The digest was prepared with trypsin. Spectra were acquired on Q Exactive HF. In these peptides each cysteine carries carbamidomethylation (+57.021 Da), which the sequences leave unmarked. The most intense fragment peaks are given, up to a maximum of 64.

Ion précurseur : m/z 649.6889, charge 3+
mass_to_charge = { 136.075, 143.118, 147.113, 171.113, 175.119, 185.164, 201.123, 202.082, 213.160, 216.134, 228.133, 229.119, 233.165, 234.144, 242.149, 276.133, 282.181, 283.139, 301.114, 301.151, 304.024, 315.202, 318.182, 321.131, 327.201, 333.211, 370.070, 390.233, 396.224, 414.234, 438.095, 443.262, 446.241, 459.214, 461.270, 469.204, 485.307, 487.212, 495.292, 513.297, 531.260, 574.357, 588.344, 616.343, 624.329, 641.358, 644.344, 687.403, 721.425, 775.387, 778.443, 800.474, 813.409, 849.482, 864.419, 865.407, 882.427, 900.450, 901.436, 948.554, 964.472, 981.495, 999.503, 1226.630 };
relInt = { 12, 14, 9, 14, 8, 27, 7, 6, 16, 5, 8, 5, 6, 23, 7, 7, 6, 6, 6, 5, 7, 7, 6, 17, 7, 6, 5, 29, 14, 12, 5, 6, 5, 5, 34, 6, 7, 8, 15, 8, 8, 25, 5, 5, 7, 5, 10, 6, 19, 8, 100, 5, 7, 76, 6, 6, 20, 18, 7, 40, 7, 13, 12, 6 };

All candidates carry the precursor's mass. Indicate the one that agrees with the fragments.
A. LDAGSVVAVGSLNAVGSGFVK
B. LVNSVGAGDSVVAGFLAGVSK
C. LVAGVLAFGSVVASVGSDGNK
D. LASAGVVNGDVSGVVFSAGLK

B, i.e. LVNSVGAGDSVVAGFLAGVSK.

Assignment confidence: near certain, 99%
Fragment annotation: y1 (147.113), y2 (234.144), y3 (333.211), y4 (390.233), y5 (461.270), y6 (574.357), y7 (721.425), y8 (778.443), y9 (849.482), y10 (948.554), b2 (213.160), b3 (327.201), b4 (414.234), b5 (513.297), b7 (641.358), b9 (813.409), b10 (900.450), b11 (999.503), b14 (1226.630), y2-18 (216.134), y3-18 (315.202), y5-18 (443.262), y13-18^2 (616.343), b4-18 (396.224), b5-18 (495.292), b7-17 (624.329), b10-18 (882.427), b11-18 (981.495), a2 (185.164), a5 (485.307), int. VA-28 (143.118), int. VA (171.113), int. NS (202.082), int. VGA (228.133), int. LAG (242.149), int. AGF (276.133), int. VNS-18 (283.139), int. GAGD (301.114), int. VNS (301.151), int. GFL (318.182)